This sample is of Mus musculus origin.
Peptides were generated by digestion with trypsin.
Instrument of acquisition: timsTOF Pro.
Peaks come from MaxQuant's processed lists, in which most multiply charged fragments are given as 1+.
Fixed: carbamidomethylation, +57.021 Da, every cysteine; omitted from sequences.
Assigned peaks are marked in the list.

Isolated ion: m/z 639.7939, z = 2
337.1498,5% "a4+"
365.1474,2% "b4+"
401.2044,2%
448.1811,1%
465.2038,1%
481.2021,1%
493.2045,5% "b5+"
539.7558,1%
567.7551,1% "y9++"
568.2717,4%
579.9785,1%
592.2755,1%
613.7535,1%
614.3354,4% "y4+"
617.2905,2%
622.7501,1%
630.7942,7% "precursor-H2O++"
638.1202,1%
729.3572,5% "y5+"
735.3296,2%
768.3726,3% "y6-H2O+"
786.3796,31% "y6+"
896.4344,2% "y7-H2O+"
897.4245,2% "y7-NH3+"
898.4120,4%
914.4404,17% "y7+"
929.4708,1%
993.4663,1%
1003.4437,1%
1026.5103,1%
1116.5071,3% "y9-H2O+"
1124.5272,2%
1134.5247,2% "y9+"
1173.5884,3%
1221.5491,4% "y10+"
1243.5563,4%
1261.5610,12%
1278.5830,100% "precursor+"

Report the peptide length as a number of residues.
Length: 11 residues.

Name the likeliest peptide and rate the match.
GSGYQGDK[+86.0368]IMH, 90%

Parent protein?
Dipeptidyl peptidase 4 (Dpp4, P28843), residues 576 to 586.

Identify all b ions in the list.
b4 and b5.

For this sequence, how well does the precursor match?
The expected m/z is 639.7928, making the error +1.7 ppm.